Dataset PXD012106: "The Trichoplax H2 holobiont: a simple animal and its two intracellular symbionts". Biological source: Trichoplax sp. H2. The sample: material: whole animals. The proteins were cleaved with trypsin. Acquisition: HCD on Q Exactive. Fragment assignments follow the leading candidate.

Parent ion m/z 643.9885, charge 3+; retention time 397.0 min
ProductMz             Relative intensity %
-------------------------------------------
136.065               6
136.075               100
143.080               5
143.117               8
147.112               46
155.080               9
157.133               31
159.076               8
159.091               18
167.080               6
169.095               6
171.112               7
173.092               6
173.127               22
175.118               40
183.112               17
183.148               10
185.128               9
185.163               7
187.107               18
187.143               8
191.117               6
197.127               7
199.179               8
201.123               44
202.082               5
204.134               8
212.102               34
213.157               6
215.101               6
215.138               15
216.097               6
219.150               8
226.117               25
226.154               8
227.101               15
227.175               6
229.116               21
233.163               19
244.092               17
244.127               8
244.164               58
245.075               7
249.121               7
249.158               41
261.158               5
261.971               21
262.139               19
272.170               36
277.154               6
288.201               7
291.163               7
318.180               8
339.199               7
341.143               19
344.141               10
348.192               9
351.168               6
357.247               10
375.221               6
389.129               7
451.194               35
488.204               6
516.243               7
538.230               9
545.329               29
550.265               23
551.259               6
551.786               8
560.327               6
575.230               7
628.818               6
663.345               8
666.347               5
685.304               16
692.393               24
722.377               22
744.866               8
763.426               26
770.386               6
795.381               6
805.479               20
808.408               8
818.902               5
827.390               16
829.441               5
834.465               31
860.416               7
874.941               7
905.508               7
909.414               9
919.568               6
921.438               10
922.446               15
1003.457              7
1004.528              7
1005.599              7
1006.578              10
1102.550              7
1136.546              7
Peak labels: y1 +K = 147.112; y2 +D = 262.139; y3 +I = 375.221; y5 +GL = 545.329; y6 +F = 692.393; y7 +A = 763.426; y8 +A = 834.465; y9 +A = 905.508; b2 +DK = 244.127; b4 +YM = 538.230; b5 +F = 685.304; b2-H2O = 226.117; b2-NH3 = 227.101; internal-FGL = 318.180; internal-PNE = 341.143; imm. Y = 136.075
Suggested sequence: DKYMFPNEAAAFGLIDK (0.99)
PTMs: none
Molecular formula: C89H132N20O26S
Monoisotopic mass: 1928.9342 Da
Intensity explained: 28%
Residues whose order the peaks leave open: D1-K2, Y3-M4, P6-E8, G13-L14